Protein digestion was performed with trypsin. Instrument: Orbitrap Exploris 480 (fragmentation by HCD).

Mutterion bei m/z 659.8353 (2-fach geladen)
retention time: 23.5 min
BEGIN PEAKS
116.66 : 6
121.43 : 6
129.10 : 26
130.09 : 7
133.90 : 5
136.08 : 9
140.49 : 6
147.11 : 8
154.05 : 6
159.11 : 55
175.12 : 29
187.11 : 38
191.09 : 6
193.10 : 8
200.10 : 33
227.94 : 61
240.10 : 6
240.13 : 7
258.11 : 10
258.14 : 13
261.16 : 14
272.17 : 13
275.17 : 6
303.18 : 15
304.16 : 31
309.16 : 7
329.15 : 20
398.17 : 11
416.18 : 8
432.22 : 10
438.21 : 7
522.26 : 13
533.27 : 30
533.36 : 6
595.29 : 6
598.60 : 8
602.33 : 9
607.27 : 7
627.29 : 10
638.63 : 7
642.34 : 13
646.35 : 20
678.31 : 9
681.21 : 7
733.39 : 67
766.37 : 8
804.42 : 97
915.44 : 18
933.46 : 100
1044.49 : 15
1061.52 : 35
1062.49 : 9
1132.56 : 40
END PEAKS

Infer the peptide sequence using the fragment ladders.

The precursor is at m/z 659.8353, its charge is 2+, and its neutral mass is 1317.656 Da.

Reading from the C-terminal end, the y series starts at water plus a proton (19.018):
y1 175.12: +156.10 = R
y2 303.18: +128.06 = Q
y3 432.22: +129.04 = E
y4 533.27: +101.05 = T
y5 646.35: +113.08 = L/I
y6 733.39: +87.04 = S
y7 804.42: +71.03 = A
y8 933.46: +129.04 = maybe E
y9 1061.52: +128.06 = Q
y10 1132.56: +71.04 = A
Beyond the last y ion, up to the whole peptide (MH+): 186.10 = maybe S + V; order not shown

With a proton (1.007) as the starting point, the b ladder from the N-terminus reads:
b2 187.11: +186.10 = maybe S + V; order not shown
b3 258.14: +71.03 = A

Reading, N- to C-terminus: (186.10 Da)AQ(129.04 Da)ASLTEQR (unresolved stretches are given as masses). Leu and Ile weigh the same, so both are written L.

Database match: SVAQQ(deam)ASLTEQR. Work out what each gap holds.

The gap of 186.10 is SV, calculated 186.100.
The gap of 129.04 is Q(deam), calculated 129.043.
Its calculated mass is 1317.652 Da, and the precursor gives 1317.656.

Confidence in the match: secure
Peak labels: 175.12 y1, 303.18 y2, 432.22 y3, 533.27 y4, 646.35 y5, 733.39 y6, 804.42 y7, 933.46 y8, 1061.52 y9, 1132.56 y10, 187.11 b2, 258.14 b3, 915.44 y8-H2O, 1044.49 y9-NH3, 522.26 y9-H2O^2, 240.13 b3-H2O, 159.11 a2, 200.10 int. AQ, 258.11 int. QQ(deam), 329.15 int. AQQ(deam), 416.18 int. QQ(deam)AS